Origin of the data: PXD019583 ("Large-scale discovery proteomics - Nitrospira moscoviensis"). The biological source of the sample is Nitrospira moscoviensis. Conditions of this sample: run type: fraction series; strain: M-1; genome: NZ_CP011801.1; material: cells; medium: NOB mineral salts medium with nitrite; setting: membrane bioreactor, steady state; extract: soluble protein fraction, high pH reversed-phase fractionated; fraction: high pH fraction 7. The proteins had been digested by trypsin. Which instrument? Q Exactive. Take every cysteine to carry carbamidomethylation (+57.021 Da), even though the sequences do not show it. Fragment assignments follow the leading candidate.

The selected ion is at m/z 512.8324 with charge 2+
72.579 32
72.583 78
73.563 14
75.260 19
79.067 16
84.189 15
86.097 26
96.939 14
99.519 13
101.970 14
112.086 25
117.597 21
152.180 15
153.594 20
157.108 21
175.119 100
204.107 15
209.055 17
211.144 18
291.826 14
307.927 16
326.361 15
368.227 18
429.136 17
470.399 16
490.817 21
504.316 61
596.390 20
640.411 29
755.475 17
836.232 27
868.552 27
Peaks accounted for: 86.097 = Imm-L/I | 112.086 = Imm-R-NH3 | 157.108 = y1-H2O | 175.119 = y1 | 368.227 = y3-NH3 | 504.316 = p-NH3++ | 640.411 = b6 | 755.475 = y7 | 868.552 = y8
Rank 1: RLVVATPLR [secure]
Modified residues: none
Formula: C46H85N15O11
Calculated mass: 1023.6553 Da
Precursor error: -4.9 ppm
Matched intensity: 41%
Backbone bonds with an ion: 4 of 8
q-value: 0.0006